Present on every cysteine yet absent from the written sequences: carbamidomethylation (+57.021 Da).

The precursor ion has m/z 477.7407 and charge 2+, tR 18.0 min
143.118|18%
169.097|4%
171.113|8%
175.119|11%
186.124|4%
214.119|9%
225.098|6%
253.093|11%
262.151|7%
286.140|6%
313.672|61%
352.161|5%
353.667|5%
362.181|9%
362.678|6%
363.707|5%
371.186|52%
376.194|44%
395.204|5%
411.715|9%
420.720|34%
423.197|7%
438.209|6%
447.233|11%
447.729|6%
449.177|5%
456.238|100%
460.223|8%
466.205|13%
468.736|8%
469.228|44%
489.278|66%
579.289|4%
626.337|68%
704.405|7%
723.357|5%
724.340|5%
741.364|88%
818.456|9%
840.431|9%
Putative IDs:
#1 (+43.01)-AVDHINSR (confidence 0.85)
#2 anything else (confidence 0.15)
PTMs: carbamylation on the N-terminus
Chemical formula: C38H63N15O14
Precursor mass error: -1.1 ppm
Matched intensity: 73%
Source protein: Gamma-enolase (Eno2, P17183)
Measured neutral mass: 953.467 Da
Order not fixed by the main ion series: none
Fragment annotation:
143.118|18% (?)
169.097|4% (?)
171.113|8% (?)
175.119|11% (y1)
186.124|4% (a2)
214.119|9% (b2)
225.098|6% (internal-DH-CO)
253.093|11% (internal-DH)
262.151|7% (y2)
286.140|6% (?)
313.672|61% (y5(2+))
352.161|5% (internal-VDH)
353.667|5% (?)
362.181|9% (y6-H2O(2+))
362.678|6% (?)
363.707|5% (?)
371.186|52% (y6(2+))
376.194|44% (y3)
395.204|5% (?)
411.715|9% (y7-H2O(2+))
420.720|34% (y7(2+))
423.197|7% (?)
438.209|6% (a4)
447.233|11% (?)
447.729|6% (?)
449.177|5% (?)
456.238|100% (?)
460.223|8% (?)
466.205|13% (b4)
468.736|8% (p-H2O(2+))
469.228|44% (p-NH3(2+))
489.278|66% (y4)
579.289|4% (b5)
626.337|68% (y5)
704.405|7% (?)
723.357|5% (y6-H2O)
724.340|5% (y6-NH3)
741.364|88% (y6)
818.456|9% (?)
840.431|9% (y7)

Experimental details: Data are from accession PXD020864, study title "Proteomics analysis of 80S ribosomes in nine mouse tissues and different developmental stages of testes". Sample species: Mus musculus. The enzyme used for digestion was trypsin. The mass spectrometer used was Orbitrap Fusion Lumos, with HCD as the fragmentation method.